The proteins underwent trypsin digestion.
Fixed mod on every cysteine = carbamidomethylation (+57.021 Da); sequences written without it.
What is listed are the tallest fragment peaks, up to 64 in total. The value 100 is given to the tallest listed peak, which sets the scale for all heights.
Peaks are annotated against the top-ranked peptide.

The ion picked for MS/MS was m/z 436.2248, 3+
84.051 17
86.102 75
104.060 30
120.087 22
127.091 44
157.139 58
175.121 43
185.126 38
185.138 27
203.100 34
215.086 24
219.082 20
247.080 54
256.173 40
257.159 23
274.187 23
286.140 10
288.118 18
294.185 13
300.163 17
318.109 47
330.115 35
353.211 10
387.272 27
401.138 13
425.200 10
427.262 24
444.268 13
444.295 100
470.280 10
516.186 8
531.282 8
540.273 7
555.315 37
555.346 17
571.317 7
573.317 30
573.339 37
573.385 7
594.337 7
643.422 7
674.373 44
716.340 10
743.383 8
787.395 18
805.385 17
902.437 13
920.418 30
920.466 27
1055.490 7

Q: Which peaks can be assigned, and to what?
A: y4 at 444.295, a2 at 157.139, internal MD at 247.080, internal AMD at 318.109, y6 at 674.373, y1 at 175.121, b3 at 256.173, b2 at 185.126, y5-H2O at 555.315, y5 at 573.339, b9 at 920.418, y8 at 920.466, y3 at 387.272, y4-NH3 at 427.262, y2-NH3 at 257.159, y2 at 274.187, internal MD-CO at 219.082, y7-H2O at 787.395, internal TEG at 288.118, y8-H2O at 902.437

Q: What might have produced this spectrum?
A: AIAMDMTEGLVR - near certain, 99%

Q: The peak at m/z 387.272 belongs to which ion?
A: m/z 387.272 is due to y3, that is, the last 3 residues (LVR), charge 1+.

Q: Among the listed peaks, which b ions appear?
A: b2, b3 and b9.

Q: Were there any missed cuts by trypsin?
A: It has none.

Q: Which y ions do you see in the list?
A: y1, y2, y3, y4, y5, y6 and y8.